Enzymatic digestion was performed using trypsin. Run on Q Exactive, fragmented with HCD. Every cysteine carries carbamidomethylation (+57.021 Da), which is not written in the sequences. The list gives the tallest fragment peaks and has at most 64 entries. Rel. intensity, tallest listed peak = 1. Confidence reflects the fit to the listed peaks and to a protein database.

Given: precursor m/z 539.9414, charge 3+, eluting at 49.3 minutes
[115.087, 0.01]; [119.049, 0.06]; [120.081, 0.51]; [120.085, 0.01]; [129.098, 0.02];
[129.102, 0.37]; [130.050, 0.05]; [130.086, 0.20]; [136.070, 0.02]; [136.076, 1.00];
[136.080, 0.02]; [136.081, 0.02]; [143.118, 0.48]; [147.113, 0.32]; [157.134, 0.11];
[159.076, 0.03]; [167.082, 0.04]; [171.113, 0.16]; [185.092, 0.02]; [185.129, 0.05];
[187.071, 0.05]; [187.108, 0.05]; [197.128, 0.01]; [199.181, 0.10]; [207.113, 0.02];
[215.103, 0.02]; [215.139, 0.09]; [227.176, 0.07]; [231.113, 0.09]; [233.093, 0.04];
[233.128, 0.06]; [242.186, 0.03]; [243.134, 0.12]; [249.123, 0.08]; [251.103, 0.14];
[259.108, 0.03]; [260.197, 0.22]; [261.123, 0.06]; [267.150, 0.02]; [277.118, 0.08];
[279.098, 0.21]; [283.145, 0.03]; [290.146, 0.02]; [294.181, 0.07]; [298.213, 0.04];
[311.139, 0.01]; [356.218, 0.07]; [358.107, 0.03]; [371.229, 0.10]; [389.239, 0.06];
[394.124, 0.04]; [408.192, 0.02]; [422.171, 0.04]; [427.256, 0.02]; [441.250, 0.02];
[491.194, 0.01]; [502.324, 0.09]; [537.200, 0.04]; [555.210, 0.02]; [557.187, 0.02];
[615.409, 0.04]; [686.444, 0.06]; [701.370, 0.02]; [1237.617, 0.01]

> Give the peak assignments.
120.081 immonium F, 129.102 y1-H2O, 130.086 y1-NH3, 136.076 immonium Y, 143.118 internal VA-CO, 147.113 y1, 157.134 internal AL-CO, 171.113 internal VA, 185.129 internal AL, 187.108 internal DV-CO, 199.181 internal LI-CO, 215.103 internal DV, 215.139 internal IE-CO, 227.176 internal LI, 242.186 y2-H2O, 243.134 internal IE, 249.123 a2, 251.103 internal YD-CO, 259.108 b2-H2O, 260.197 y2, 277.118 b2, 279.098 internal YD, 283.145 internal FY-CO, 298.213 internal ALI, 311.139 internal FY, 356.218 internal LIE, 371.229 y3-H2O, 389.239 y3, 394.124 internal DYD, 422.171 b3-H2O, 427.256 internal ALIE, 502.324 y4, 537.200 b4-H2O, 555.210 b4, 557.187 internal YDYD, 615.409 y5, 686.444 y6

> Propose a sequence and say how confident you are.
EFYDYDVALIELK, probability 99%

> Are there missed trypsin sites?
No, none.

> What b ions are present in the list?
b2 and b4.